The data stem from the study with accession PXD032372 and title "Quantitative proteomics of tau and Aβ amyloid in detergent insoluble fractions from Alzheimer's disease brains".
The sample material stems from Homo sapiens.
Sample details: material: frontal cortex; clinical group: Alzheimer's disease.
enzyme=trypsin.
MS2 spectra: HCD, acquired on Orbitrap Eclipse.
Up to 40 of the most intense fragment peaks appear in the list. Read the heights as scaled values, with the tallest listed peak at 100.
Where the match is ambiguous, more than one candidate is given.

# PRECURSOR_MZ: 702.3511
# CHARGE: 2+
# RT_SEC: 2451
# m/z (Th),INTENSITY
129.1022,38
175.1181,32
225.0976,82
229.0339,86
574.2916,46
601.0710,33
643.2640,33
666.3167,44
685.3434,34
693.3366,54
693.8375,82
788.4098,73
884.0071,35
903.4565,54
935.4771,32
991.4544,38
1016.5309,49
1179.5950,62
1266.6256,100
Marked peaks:
175.12	y1 +R
574.29	y5
903.46	y8 +DTI
1016.53	y9 +I
1179.60	y10 +Y
1266.63	y11 +S
225.10	b2 +HS
693.34	precursor-H2O^2
693.84	precursor-NH3^2
Top hit: HSYIDTIPQSSR
Reliability: 0.99
Not ruled out: none
Mods: none; Formula: C60H94N18O21; Monoisotopic mass: 1402.6841 Da; Share of listed intensity explained: 56%; Backbone bonds with an ion: 6 of 11; Protein: Cyclin-dependent kinase-like 5 (CDKL5, O76039); Taxon: Homo sapiens; Observed mass: 1402.688 Da; Residues whose order the peaks leave open: D5-I7, P8-S11